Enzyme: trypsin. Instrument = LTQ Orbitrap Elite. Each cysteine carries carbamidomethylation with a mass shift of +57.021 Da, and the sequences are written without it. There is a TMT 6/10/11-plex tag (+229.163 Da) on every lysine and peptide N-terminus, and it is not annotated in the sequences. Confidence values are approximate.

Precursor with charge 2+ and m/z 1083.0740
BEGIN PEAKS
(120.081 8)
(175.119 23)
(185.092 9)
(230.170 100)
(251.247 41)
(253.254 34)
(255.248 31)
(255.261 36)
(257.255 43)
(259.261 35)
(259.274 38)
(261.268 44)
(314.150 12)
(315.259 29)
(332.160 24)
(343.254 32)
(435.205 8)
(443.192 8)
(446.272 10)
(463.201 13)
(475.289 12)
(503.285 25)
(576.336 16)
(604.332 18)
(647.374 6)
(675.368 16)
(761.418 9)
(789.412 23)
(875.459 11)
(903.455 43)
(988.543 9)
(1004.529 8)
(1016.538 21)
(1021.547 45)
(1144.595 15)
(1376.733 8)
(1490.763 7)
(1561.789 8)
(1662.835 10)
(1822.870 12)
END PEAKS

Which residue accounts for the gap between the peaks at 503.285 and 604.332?
They sit 101.047 apart, and that matches threonine (T) (residue mass 101.048).

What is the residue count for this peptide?
Its length is 17 residues.

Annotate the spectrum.
Imm-F = 120.081; y1 = 175.119; int(PS) = 185.092; tag ion = 230.170; int(PSF-18) = 314.150; a1 = 315.259; int(PSF) = 332.160; b1 = 343.254; y4 = 446.272; int(PSFM) = 463.201; a2 = 475.289; b2 = 503.285; a3 = 576.336; b3 = 604.332; a4 = 647.374; b4 = 675.368; a5 = 761.418; b5 = 789.412; a6 = 875.459; b6 = 903.455; a7 = 988.543; y9-17 = 1004.529; b7 = 1016.538; y9 = 1021.547; b8 = 1144.595; y12 = 1376.733; y13 = 1490.763

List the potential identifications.
#1 LCTANNLQPSFMIGTLR (confident, 99%)

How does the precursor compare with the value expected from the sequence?
The calculated m/z comes out at 1083.0741, for an error of -0.1 ppm.

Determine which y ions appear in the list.
y1, y4, y9, y12 and y13.

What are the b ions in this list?
b1, b2, b3, b4, b5, b6, b7 and b8.

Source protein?
Low-density lipoprotein receptor-related protein 4 (MGAL_10B090227, A0A8B6H8C3), residues 1029 to 1045; the same sequence is also encoded elsewhere (other genes: 1).